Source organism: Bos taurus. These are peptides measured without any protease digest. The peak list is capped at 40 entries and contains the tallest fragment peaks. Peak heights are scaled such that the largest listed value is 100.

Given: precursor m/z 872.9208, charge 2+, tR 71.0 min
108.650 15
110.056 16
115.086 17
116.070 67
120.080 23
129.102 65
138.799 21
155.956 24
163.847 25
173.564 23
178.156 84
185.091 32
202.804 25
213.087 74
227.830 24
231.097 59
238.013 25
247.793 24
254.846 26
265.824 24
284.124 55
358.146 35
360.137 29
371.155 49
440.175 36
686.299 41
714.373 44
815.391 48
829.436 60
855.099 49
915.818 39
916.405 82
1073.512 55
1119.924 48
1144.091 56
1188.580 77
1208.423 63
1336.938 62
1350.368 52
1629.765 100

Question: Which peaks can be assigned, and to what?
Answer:
116.070 → y1
185.091 → a2
213.087 → b2
231.097 → y2
284.124 → b3
360.137 → y3
371.155 → b4
440.175 → b5-H2O
686.299 → b7
815.391 → b15++
829.436 → y7
916.405 → b9
1188.580 → y10
1629.765 → b15

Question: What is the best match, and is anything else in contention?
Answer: DPASSVEMVKVLEEDP
Match confidence: near certain, 99%

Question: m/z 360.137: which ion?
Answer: The peak at m/z 360.137 is assigned to y3, which represents the last 3 residues (EDP), charge 1+.

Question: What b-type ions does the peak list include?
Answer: b2, b3, b4, b7, b9 and b15.